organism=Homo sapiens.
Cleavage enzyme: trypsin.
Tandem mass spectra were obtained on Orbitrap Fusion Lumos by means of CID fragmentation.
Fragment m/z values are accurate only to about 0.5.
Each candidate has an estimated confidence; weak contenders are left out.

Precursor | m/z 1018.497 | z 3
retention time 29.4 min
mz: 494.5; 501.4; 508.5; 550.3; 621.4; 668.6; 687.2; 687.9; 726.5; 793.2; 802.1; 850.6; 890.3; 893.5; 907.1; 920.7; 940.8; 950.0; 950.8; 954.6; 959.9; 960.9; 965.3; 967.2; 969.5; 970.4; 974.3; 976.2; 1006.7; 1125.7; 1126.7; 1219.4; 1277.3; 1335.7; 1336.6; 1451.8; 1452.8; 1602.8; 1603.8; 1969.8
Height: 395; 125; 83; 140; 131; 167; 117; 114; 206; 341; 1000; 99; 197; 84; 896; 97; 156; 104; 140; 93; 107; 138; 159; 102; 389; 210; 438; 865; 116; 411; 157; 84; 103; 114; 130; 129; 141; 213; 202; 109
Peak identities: 550.3 -> y3, 621.4 -> y4, 890.3 -> y7, 494.5 -> y8^2+, 1451.8 -> y12, 726.5 -> y12^2+, 1277.3 -> y23^2+, 501.4 -> b2, 508.5 -> b7^2+, 1602.8 -> b13, 802.1 -> b13^2+, 850.6 -> b14^2+, 907.1 -> b15^2+, 950.8 -> b16^2+, 969.5 -> y8-H2O, 1336.6 -> y11-H2O, 687.2 -> b4 or b11^2+, 793.2 -> y6 or b13-H2O^2+, 970.4 -> y8-H2O isotope, 1452.8 -> y12 isotope, 1603.8 -> b13 isotope
Rank 1: (+229.16)-RDGEAQEAASETQPLSS(+79.97)PPTAASSK(+229.16)
Confidence in the match: 0.80
Other candidates: (+229.16)-RDGEAQEAASETQPLS(+79.97)SPPTAASSK(+229.16) - 0.10; (+229.16)-RDGEAQEAASETQPLSSPPT(+79.97)AASSK(+229.16) - 0.05
The site of the modification is ambiguous.
Protein: Calcineurin-binding protein cabin-1 (CABIN1, Q9Y6J0)
Protein positions: 2078-2102
Measured neutral mass: 3052.469 Da